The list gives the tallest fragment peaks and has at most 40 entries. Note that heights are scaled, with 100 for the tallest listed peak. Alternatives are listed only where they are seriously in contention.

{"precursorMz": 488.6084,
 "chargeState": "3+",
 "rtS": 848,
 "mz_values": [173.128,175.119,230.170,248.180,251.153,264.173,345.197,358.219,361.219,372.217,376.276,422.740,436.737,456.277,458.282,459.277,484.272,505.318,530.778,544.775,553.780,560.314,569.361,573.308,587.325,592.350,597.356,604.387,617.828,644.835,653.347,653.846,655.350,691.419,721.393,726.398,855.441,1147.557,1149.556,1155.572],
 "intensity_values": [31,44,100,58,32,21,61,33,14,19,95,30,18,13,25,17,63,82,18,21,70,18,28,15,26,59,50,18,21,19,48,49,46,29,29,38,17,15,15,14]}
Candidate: (+229.16)-DRLEESEK(+229.16)
Est. probability: 99%
Other contenders: nothing close
Mods: a TMT 6/10/11-plex tag on the N-terminus and a TMT 6/10/11-plex tag on K8 | Precursor mass error: +0.0 ppm | Matched intensity: 49% | Bond coverage: 6 of 7 | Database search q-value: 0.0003 | From protein: Kinesin family member 13B (Kif13b, A0ABK0LK29) | Organism: Rattus norvegicus | Neutral mass: 1462.803 Da
Annotated peaks: {"intact tag": 230.170, "b2(2+)": 251.153, "b1": 345.197, "b4(2+)": 372.217, "y1": 376.276, "b5(2+)": 436.737, "b2-NH3": 484.272, "y2": 505.318, "b7(2+)": 544.775, "y7(2+)": 560.314, "y3": 592.350, "b3-NH3": 597.356, "y4": 721.393, "b4-NH3": 726.398, "b5-NH3": 855.441}

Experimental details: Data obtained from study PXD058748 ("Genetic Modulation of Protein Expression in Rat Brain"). Biological source: Rattus norvegicus. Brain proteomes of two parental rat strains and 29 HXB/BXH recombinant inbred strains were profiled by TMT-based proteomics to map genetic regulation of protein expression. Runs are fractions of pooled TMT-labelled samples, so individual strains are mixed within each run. Sample conditions: material: whole brain. The proteins underwent trypsin digestion. The fragmentation method was HCD, and the measurements were made on Orbitrap Fusion.